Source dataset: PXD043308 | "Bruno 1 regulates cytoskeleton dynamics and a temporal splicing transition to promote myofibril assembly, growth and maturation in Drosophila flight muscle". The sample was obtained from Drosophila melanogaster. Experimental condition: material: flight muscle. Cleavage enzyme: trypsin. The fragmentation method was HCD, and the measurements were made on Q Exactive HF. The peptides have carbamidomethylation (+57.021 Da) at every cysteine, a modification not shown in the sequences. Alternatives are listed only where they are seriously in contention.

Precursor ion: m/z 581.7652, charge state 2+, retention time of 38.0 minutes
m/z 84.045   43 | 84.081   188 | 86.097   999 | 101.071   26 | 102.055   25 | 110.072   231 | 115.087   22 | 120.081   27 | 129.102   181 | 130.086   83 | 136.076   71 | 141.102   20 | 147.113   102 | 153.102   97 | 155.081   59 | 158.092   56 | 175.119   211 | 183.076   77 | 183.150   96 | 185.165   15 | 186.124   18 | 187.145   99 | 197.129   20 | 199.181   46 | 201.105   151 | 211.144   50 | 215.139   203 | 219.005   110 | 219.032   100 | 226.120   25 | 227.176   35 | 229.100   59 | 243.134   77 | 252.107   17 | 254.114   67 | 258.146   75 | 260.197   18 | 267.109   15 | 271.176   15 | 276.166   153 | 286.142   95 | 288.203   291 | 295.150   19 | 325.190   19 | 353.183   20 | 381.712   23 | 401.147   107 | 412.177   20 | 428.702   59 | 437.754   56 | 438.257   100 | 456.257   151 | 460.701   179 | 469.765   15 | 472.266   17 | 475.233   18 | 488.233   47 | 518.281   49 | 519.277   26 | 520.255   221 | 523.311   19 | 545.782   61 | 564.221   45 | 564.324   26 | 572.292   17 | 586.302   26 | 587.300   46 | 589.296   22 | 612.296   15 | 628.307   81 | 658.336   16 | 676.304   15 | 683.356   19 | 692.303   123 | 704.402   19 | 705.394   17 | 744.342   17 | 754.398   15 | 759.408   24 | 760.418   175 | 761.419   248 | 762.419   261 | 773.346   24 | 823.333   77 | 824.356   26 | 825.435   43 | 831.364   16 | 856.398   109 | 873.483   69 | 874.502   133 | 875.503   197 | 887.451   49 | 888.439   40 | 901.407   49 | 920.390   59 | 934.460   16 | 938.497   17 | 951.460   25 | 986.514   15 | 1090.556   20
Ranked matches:
- LEPMGDPTM[Oxidation]R, probability 95%
Modified residues: oxidation on M9
Elemental formula: C47H79N13O17S2
Theoretical neutral mass: 1161.5158 Da
Mass error: +0.0 ppm
Bond coverage: 5 of 9
Protein: Titin (sls, Q9I7U4)
Position in protein: 1182-1191
Species: Drosophila melanogaster
Fragment matches:
  86.097 imm(L/I)
  520.255 y4
  175.119 y1
  215.139 a2
  460.701 y8++
  456.257 y4-CH4SO
  692.303 y6
  856.398 y8-CH4SO
  401.147 int. PMGD
  628.307 y6-CH4SO
  823.333 y7
  243.134 b2
  428.702 y8-CH4SO++
  920.390 y8
  158.092 y1-NH3
  84.045 imm(E-H2O)
  102.055 imm(E)
  412.177 y7++